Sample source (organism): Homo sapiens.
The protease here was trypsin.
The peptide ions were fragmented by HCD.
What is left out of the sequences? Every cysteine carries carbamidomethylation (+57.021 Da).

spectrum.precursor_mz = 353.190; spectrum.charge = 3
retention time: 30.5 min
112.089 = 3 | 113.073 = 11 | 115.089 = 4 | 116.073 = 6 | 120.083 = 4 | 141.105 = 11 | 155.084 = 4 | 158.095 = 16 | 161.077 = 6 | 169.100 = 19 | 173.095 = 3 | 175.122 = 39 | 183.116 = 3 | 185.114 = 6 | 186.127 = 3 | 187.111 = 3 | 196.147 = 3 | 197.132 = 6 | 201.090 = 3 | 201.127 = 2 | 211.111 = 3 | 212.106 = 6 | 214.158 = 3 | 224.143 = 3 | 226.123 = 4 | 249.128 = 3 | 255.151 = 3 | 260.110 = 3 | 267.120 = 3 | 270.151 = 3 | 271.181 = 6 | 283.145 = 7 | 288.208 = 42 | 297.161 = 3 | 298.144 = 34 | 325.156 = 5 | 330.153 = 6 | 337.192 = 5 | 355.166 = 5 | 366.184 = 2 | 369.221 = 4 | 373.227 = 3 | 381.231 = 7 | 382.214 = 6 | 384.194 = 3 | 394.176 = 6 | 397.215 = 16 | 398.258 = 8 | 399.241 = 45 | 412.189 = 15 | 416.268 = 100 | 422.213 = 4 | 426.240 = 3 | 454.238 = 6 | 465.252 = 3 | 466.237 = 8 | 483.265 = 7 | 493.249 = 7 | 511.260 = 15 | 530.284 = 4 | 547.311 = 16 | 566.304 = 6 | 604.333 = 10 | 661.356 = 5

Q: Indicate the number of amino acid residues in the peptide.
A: Peptide length = 10 residues.

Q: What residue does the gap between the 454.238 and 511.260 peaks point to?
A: They sit 57.022 apart, and that matches glycine (G) (residue mass 57.021).

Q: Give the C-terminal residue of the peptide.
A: R, arginine.

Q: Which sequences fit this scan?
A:
- PAEVGGMQLR 0.99

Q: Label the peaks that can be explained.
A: 175.122 = y1, 288.208 = y2, 416.268 = y3, 547.311 = y4, 604.333 = y5, 661.356 = y6, 297.161 = y8³⁺, 169.100 = b2, 298.144 = b3, 397.215 = b4, 454.238 = b5, 511.260 = b6, 158.095 = y1-NH3, 271.181 = y2-NH3, 398.258 = y3-H2O, 399.241 = y3-NH3, 530.284 = y4-NH3, 493.249 = b6-H2O, 141.105 = a2, 270.151 = a3, 369.221 = a4, 426.240 = a5, 483.265 = a6, 173.095 = int. AE-CO, 201.090 = int. AE, 260.110 = int. MQ, 112.089 = R-NH3 immonium